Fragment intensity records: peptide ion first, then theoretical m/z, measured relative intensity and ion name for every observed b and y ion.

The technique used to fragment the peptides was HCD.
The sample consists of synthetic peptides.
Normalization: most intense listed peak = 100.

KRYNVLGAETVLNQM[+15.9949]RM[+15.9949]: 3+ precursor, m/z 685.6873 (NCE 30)
mz:166.053; y:100; ann:y1
mz:322.154; y:10; ann:y2
mz:356.149; y:14; ann:y5(2+)
mz:412.691; y:11; ann:y6(2+)
mz:451.764; y:8; ann:b8(2+)
mz:469.190; y:11; ann:y3
mz:516.285; y:30; ann:b9(2+)
mz:562.310; y:8; ann:b4
mz:566.809; y:54; ann:b10(2+)
mz:597.248; y:20; ann:y4
mz:616.343; y:19; ann:b11(2+)
mz:661.378; y:18; ann:b5
mz:672.885; y:8; ann:b12(2+)
mz:711.291; y:65; ann:y5
mz:774.462; y:22; ann:b6
mz:824.375; y:60; ann:y6
mz:831.484; y:10; ann:b7
mz:902.521; y:19; ann:b8
mz:923.444; y:10; ann:y7
mz:1024.491; y:8; ann:y8
mz:1031.563; y:17; ann:b9
mz:1132.611; y:10; ann:b10
mz:1231.679; y:13; ann:b11

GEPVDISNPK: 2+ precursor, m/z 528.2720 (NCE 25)
mz:147.113; y:4; ann:y1
mz:187.071; y:6; ann:b2
mz:244.166; y:1; ann:y2
mz:284.124; y:2; ann:b3
mz:358.208; y:1; ann:y3
mz:435.240; y:100; ann:y8(2+)
mz:445.241; y:2; ann:y4
mz:558.325; y:3; ann:y5
mz:673.352; y:9; ann:y6
mz:772.420; y:2; ann:y7
mz:869.473; y:12; ann:y8

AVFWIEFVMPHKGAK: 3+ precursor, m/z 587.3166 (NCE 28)
mz:147.113; y:4; ann:y1
mz:171.113; y:39; ann:b2
mz:275.171; y:5; ann:y3
mz:318.181; y:13; ann:b3
mz:319.193; y:6; ann:y6(2+)
mz:384.713; y:5; ann:y7(2+)
mz:403.266; y:4; ann:y4
mz:434.247; y:2; ann:y8(2+)
mz:504.261; y:5; ann:b4
mz:507.781; y:11; ann:y9(2+)
mz:540.325; y:4; ann:y5
mz:572.303; y:29; ann:y10(2+)
mz:617.345; y:2; ann:b5
mz:628.845; y:79; ann:y11(2+)
mz:637.378; y:39; ann:y6
mz:721.884; y:52; ann:y12(2+)
mz:746.387; y:1; ann:b6
mz:768.419; y:22; ann:y7
mz:795.419; y:100; ann:y13(2+)
mz:844.953; y:2; ann:y14(2+)
mz:867.487; y:13; ann:y8
mz:893.456; y:1; ann:b7
mz:1014.555; y:16; ann:y9
mz:1143.598; y:16; ann:y10
mz:1256.682; y:8; ann:y11

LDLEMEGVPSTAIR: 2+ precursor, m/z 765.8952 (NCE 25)
mz:175.119; y:5; ann:y1
mz:229.118; y:6; ann:b2
mz:288.203; y:3; ann:y2
mz:342.202; y:7; ann:b3
mz:359.240; y:1; ann:y3
mz:471.245; y:13; ann:b4
mz:530.776; y:1; ann:y10(2+)
mz:602.285; y:6; ann:b5
mz:644.373; y:100; ann:y6
mz:651.840; y:5; ann:y12(2+)
mz:731.328; y:9; ann:b6
mz:743.441; y:6; ann:y7
mz:788.349; y:6; ann:b7
mz:800.462; y:43; ann:y8
mz:887.418; y:14; ann:b8
mz:929.505; y:30; ann:y9
mz:1060.546; y:23; ann:y10
mz:1189.588; y:9; ann:y11
mz:1302.672; y:3; ann:y12

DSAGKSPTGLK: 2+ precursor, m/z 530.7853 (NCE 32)
mz:147.113; y:68; ann:y1
mz:203.066; y:40; ann:b2
mz:260.197; y:8; ann:y2
mz:317.218; y:14; ann:y3
mz:331.125; y:13; ann:b4
mz:365.727; y:9; ann:y7(2+)
mz:394.237; y:43; ann:y8(2+)
mz:429.756; y:100; ann:y9(2+)
mz:515.319; y:32; ann:y5
mz:546.252; y:11; ann:b6
mz:602.351; y:97; ann:y6
mz:730.446; y:27; ann:y7
mz:787.467; y:94; ann:y8
mz:801.374; y:27; ann:b9
mz:858.504; y:41; ann:y9
mz:914.458; y:10; ann:b10

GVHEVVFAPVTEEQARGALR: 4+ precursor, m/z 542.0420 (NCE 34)
mz:157.097; y:1; ann:b2
mz:175.119; y:9; ann:y1
mz:212.103; y:1; ann:b4(2+)
mz:215.138; y:2; ann:y6(3+)
mz:288.203; y:4; ann:y2
mz:294.156; y:4; ann:b3
mz:384.706; y:1; ann:b7(2+)
mz:386.233; y:4; ann:y7(2+)
mz:416.262; y:2; ann:y4
mz:420.224; y:2; ann:b8(2+)
mz:423.199; y:11; ann:b4
mz:442.909; y:32; ann:y12(3+)
mz:450.754; y:8; ann:y8(2+)
mz:466.588; y:1; ann:y13(3+)
mz:468.751; y:1; ann:b9(2+)
mz:515.275; y:11; ann:y9(2+)
mz:518.285; y:1; ann:b10(2+)
mz:522.267; y:14; ann:b5
mz:565.799; y:83; ann:y10(2+)
mz:615.333; y:37; ann:y11(2+)
mz:621.336; y:17; ann:b6
mz:633.330; y:1; ann:b12(2+)
mz:663.860; y:100; ann:y12(2+)
mz:664.350; y:66; ann:b19(3+)
mz:699.378; y:10; ann:y13(2+)
mz:768.404; y:13; ann:b7
mz:772.913; y:3; ann:y14(2+)
mz:839.441; y:12; ann:b8

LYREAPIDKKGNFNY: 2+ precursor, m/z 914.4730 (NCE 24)
mz:296.124; y:6; ann:y2
mz:433.256; y:4; ann:b3
mz:562.298; y:5; ann:b4
mz:607.848; y:12; ann:b10(2+)
mz:614.257; y:10; ann:y5
mz:633.336; y:20; ann:b5
mz:693.380; y:26; ann:b12(2+)
mz:742.352; y:24; ann:y6
mz:766.915; y:51; ann:b13(2+)
mz:823.936; y:78; ann:b14(2+)
mz:843.472; y:15; ann:b7
mz:870.447; y:70; ann:y7
mz:958.499; y:100; ann:b8
mz:985.474; y:6; ann:y8
mz:1086.594; y:23; ann:b9
mz:1195.611; y:11; ann:y10
mz:1214.689; y:27; ann:b10
mz:1271.711; y:6; ann:b11

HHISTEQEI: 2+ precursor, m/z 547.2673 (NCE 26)
mz:132.102; y:30; ann:y1
mz:261.145; y:15; ann:y2
mz:275.125; y:17; ann:b2
mz:353.169; y:19; ann:b6(2+)
mz:388.209; y:19; ann:b3
mz:389.203; y:10; ann:y3
mz:417.199; y:72; ann:b7(2+)
mz:475.241; y:12; ann:b4
mz:481.720; y:100; ann:b8(2+)
mz:576.289; y:9; ann:b5
mz:705.331; y:56; ann:b6
mz:706.325; y:16; ann:y6
mz:833.390; y:87; ann:b7
mz:962.433; y:45; ann:b8

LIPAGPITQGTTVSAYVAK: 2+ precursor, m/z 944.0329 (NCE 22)
mz:147.113; y:1; ann:y1
mz:218.150; y:1; ann:y2
mz:227.175; y:1; ann:b2
mz:317.218; y:1; ann:y3
mz:324.228; y:1; ann:b3
mz:395.265; y:1; ann:b4
mz:452.287; y:1; ann:b5
mz:480.282; y:1; ann:y4
mz:638.351; y:1; ann:y6
mz:662.424; y:1; ann:b7
mz:718.393; y:2; ann:y14(2+)
mz:737.419; y:1; ann:y7
mz:746.904; y:2; ann:y15(2+)
mz:763.471; y:1; ann:b8
mz:782.422; y:1; ann:y16(2+)
mz:830.949; y:100; ann:y17(2+)
mz:887.491; y:1; ann:y18(2+)
mz:891.530; y:1; ann:b9
mz:939.515; y:1; ann:y9
mz:996.536; y:1; ann:y10
mz:1124.595; y:1; ann:y11
mz:1225.642; y:1; ann:y12
mz:1249.715; y:1; ann:b13
mz:1435.779; y:2; ann:y14
mz:1492.801; y:1; ann:y15
mz:1563.838; y:1; ann:y16
mz:1660.891; y:1; ann:y17

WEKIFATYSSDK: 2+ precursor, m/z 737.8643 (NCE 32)
mz:147.113; y:18; ann:y1
mz:262.140; y:10; ann:y2
mz:316.129; y:29; ann:b2
mz:349.172; y:15; ann:y3
mz:436.204; y:28; ann:y4
mz:444.224; y:11; ann:b3
mz:557.308; y:27; ann:b4
mz:580.303; y:25; ann:y10(2+)
mz:599.267; y:20; ann:y5
mz:644.825; y:3; ann:y11(2+)
mz:700.315; y:26; ann:y6
mz:704.377; y:5; ann:b5
mz:771.352; y:38; ann:y7
mz:775.414; y:2; ann:b6
mz:876.461; y:1; ann:b7
mz:918.420; y:100; ann:y8
mz:1031.504; y:54; ann:y9
mz:1039.525; y:1; ann:b8
mz:1159.599; y:28; ann:y10
mz:1288.642; y:8; ann:y11

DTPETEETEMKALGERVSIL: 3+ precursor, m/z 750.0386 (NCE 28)
mz:132.102; y:14; ann:y1
mz:217.082; y:30; ann:b2
mz:245.186; y:7; ann:y2
mz:608.858; y:11; ann:y11(2+)
mz:716.430; y:4; ann:y6
mz:723.903; y:10; ann:y13(2+)
mz:773.452; y:28; ann:y7
mz:788.424; y:16; ann:y14(2+)
mz:852.945; y:16; ann:y15(2+)
mz:886.536; y:15; ann:y8
mz:903.469; y:65; ann:y16(2+)
mz:957.573; y:21; ann:y9
mz:967.991; y:31; ann:y17(2+)
mz:1016.517; y:100; ann:y18(2+)
mz:1085.668; y:8; ann:y10

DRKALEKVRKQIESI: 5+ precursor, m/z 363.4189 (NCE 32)
mz:132.102; y:42; ann:y1
mz:219.134; y:3; ann:y2
mz:236.137; y:35; ann:b4(2+)
mz:272.135; y:20; ann:b2
mz:292.679; y:27; ann:b5(2+)
mz:314.191; y:7; ann:b8(3+)
mz:357.201; y:18; ann:b6(2+)
mz:366.224; y:46; ann:b9(3+)
mz:400.230; y:50; ann:b3
mz:408.923; y:24; ann:b10(3+)
mz:421.248; y:96; ann:b7(2+)
mz:448.273; y:5; ann:y11(3+)
mz:451.609; y:100; ann:b11(3+)
mz:470.782; y:9; ann:b8(2+)
mz:471.267; y:43; ann:b4
mz:489.304; y:63; ann:b12(3+)
mz:532.318; y:44; ann:b13(3+)
mz:548.833; y:12; ann:b9(2+)
mz:584.352; y:16; ann:b5
mz:612.880; y:21; ann:b10(2+)
mz:676.910; y:37; ann:b11(2+)
mz:713.394; y:28; ann:b6
mz:733.452; y:5; ann:b12(2+)
mz:841.489; y:4; ann:b7

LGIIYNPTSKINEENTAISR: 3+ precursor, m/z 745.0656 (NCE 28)
mz:171.113; y:7; ann:b2
mz:175.119; y:2; ann:y1
mz:262.151; y:7; ann:y2
mz:284.197; y:56; ann:b3
mz:375.235; y:5; ann:y3
mz:397.281; y:12; ann:b4
mz:446.272; y:7; ann:y4
mz:547.320; y:5; ann:y5
mz:560.344; y:5; ann:b5
mz:637.839; y:2; ann:y11(2+)
mz:661.363; y:14; ann:y6
mz:674.387; y:6; ann:b6
mz:681.355; y:10; ann:y12(2+)
mz:731.878; y:5; ann:y13(2+)
mz:780.405; y:100; ann:y14(2+)
mz:790.405; y:13; ann:y7
mz:837.426; y:58; ann:y15(2+)
mz:918.958; y:83; ann:y16(2+)
mz:919.448; y:89; ann:y8
mz:975.500; y:38; ann:y17(2+)
mz:1032.042; y:4; ann:y18(2+)
mz:1033.491; y:27; ann:y9
mz:1060.553; y:12; ann:y19(2+)
mz:1146.575; y:14; ann:y10
mz:1274.670; y:2; ann:y11
mz:1361.702; y:4; ann:y12